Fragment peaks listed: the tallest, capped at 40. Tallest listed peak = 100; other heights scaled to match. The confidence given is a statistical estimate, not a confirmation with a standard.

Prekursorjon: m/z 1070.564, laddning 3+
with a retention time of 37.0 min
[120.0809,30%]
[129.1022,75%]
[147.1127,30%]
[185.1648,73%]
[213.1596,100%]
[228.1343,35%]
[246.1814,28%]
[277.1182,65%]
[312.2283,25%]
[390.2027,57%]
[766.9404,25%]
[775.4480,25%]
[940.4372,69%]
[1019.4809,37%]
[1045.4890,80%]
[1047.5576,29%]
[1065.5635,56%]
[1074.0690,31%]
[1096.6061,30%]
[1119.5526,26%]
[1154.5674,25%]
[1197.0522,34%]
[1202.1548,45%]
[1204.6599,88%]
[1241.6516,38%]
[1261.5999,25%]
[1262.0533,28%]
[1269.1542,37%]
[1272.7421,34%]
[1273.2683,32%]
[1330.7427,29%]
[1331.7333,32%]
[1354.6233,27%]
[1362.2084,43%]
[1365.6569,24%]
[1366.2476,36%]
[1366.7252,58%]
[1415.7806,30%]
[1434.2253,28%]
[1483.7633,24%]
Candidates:
#1 FELVSVVKKEFKNPSLDMVETDEEAVVK: 60%
Precursor neutral mass: 3208.670 Da
Annotation:
[120.0809,30%] imm. F
[129.1022,75%] y1-18
[147.1127,30%] y1
[185.1648,73%] ?
[213.1596,100%] ?
[228.1343,35%] ?
[246.1814,28%] y2
[277.1182,65%] b2
[312.2283,25%] ?
[390.2027,57%] b3
[766.9404,25%] ?
[775.4480,25%] ?
[940.4372,69%] ?
[1019.4809,37%] y9
[1045.4890,80%] ?
[1047.5576,29%] ?
[1065.5635,56%] ?
[1074.0690,31%] ?
[1096.6061,30%] ?
[1119.5526,26%] ?
[1154.5674,25%] y20^2
[1197.0522,34%] ?
[1202.1548,45%] ?
[1204.6599,88%] ?
[1241.6516,38%] ?
[1261.5999,25%] ?
[1262.0533,28%] ?
[1269.1542,37%] ?
[1272.7421,34%] ?
[1273.2683,32%] ?
[1330.7427,29%] ?
[1331.7333,32%] ?
[1354.6233,27%] ?
[1362.2084,43%] ?
[1365.6569,24%] ?
[1366.2476,36%] ?
[1366.7252,58%] ?
[1415.7806,30%] ?
[1434.2253,28%] ?
[1483.7633,24%] ?

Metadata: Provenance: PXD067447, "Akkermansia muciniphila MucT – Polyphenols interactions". The sample material stems from Akkermansia muciniphila ATCC BAA-835. Sample conditions: strain: MucT (ATCC BAA-835); material: cells; medium: basal medium; treatment: vehicle control; time: 21 h. Digestion protease: trypsin. Spectra were acquired by HCD fragmentation; the instrument was Orbitrap Exploris 480.